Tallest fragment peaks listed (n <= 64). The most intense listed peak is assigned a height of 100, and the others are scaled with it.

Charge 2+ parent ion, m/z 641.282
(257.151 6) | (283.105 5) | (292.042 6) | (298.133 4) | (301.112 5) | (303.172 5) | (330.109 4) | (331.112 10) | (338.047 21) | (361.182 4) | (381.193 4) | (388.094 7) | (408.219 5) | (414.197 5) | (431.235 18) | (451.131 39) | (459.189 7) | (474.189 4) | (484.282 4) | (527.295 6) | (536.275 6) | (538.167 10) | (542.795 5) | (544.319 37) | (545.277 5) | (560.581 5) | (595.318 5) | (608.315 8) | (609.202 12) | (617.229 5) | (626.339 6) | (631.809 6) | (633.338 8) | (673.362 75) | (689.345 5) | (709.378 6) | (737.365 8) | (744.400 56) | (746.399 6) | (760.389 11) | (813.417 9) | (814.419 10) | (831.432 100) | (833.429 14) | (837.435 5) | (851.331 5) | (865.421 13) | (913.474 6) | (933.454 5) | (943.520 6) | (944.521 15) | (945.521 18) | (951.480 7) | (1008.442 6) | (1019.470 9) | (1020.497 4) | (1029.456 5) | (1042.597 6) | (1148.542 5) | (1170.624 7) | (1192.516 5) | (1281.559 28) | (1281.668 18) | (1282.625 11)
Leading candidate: C[Cysteinyl]DISAEIQQR
Est. probability: 85%
Formula: C49H84N16O20S2
Explained intensity: 58%
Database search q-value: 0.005
Matched peaks:
338.05,b2
431.24,y3
451.13,b3
527.30,y4-17
538.17,b4
544.32,y4
609.20,b5
673.36,y5
744.40,y6
813.42,y7-18
831.43,y7
851.33,b7
944.52,y8
945.52,y8 isotope
1281.56,prec

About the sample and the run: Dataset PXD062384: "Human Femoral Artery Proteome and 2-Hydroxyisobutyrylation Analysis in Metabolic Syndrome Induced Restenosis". The sample analysed here came from Homo sapiens. The peptides result from digestion with trypsin. Source instrument: timsTOF Pro. Charge deconvolution was applied to those fragments whose charge was readable.